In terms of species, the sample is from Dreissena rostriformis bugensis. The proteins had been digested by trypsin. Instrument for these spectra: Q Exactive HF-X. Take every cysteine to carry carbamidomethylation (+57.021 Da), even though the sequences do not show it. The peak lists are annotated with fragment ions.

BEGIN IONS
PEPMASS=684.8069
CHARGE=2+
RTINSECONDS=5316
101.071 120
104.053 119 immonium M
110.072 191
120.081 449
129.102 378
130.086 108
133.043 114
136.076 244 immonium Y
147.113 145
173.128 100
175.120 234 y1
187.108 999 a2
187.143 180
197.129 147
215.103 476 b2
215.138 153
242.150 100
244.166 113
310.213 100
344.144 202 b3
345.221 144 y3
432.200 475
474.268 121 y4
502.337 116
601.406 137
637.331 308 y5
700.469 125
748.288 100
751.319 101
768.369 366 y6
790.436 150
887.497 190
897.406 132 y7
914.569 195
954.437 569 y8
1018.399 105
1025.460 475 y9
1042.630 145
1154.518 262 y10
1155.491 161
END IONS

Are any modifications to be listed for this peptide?
Negative.

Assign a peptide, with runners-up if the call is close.
DVEAGEMYELGR
Chance of being right: 0.99

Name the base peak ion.
m/z 187.108, ion a2, the first 2 residues (DV), charge 1+, minus CO.

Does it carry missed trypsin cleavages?
None.

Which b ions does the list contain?
b2 and b3.

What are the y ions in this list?
y1, y3, y4, y5, y6, y7, y8, y9 and y10.